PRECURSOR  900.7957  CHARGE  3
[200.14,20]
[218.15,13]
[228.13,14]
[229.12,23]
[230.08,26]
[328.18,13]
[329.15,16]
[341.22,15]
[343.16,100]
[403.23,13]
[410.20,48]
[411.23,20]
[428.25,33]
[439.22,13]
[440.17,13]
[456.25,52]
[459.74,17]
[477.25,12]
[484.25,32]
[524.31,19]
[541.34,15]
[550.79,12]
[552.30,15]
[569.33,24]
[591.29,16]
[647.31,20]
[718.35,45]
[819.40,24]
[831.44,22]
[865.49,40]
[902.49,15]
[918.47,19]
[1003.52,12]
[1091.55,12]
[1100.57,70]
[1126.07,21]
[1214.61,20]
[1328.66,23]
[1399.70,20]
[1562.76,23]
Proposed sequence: LDNLLLQDGGVYANNPTAIAYHEAK (prob. 0.99)
Elemental formula: C120H186N32O39; Calculated mass: 2699.3555 Da; Error: +3.6 ppm; Explained intensity: 68%; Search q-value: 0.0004; Residues whose order the peaks leave open: L1-D2, L6-V11, T17-A18, H22-E23, A24-K25
Explained peaks:
- 200.14: y2-H2O
- 218.15: y2
- 228.13: internal-NL
- 229.12: b2
- 230.08: internal-DN
- 329.15: internal-DGGV
- 341.22: internal-NLL
- 343.16: b3
- 428.25: a4
- 439.22: b4-NH3
- 456.25: b4
- 484.25: y4
- 550.79: y10++
- 552.30: b5-NH3
- 569.33: b5
- 647.31: y5
- 718.35: y6
- 831.44: y7
- 1003.52: y9
- 1100.57: y10
- 1214.61: y11
- 1328.66: y12
- 1399.70: y13
- 1562.76: y14

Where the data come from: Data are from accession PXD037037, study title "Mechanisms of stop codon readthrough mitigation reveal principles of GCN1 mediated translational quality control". The study's record names Caenorhabditis elegans and Homo sapiens. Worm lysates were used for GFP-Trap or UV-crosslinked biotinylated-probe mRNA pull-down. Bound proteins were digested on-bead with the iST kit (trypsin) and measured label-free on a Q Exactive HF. Enzyme used for proteolysis: trypsin. Instrument and fragmentation method: Q Exactive HF, HCD.